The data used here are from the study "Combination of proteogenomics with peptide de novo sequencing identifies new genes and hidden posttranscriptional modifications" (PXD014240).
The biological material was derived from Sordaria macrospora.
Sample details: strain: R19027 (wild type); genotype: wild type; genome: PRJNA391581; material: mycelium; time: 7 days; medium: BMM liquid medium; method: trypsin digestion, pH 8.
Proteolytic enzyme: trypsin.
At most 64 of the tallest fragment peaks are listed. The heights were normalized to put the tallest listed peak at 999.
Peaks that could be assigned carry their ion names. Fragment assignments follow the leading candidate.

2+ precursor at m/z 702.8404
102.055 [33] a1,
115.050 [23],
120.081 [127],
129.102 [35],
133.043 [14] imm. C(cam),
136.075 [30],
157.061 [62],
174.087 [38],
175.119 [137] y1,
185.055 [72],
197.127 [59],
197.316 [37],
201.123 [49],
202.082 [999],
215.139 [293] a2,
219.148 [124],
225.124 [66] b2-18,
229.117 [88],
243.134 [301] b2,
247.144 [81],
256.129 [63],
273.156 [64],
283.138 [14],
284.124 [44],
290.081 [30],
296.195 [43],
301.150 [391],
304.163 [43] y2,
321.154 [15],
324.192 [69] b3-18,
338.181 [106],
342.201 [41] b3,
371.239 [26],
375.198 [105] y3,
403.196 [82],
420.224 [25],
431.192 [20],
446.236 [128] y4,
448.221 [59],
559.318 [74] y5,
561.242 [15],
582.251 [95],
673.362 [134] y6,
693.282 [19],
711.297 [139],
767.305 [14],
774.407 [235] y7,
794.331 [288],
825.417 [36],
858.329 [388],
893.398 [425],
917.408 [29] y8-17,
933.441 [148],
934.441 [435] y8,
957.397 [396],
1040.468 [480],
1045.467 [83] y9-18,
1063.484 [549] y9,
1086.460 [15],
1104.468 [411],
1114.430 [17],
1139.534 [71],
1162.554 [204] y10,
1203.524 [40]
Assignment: ELVEC[+57.0215]TNLAAER, 0.99
Mods: carbamidomethylation on C5
Elemental formula: C57H97N17O22S
Backbone bonds with an ion: 10 of 11
Protein: DNA repair protein RAD50 (SMACR_00184, A0A8S9A5H8)
Organism: Sordaria macrospora
Measured neutral mass: 1403.666 Da
Looks chimeric with: SNVFVM[+15.9949]EDEYR (2+), giving b2 202.082, b3 301.150, y2 338.181, b4 448.221, y4 582.251, y5 711.297, y6 858.329, y7 957.397, y8 1104.468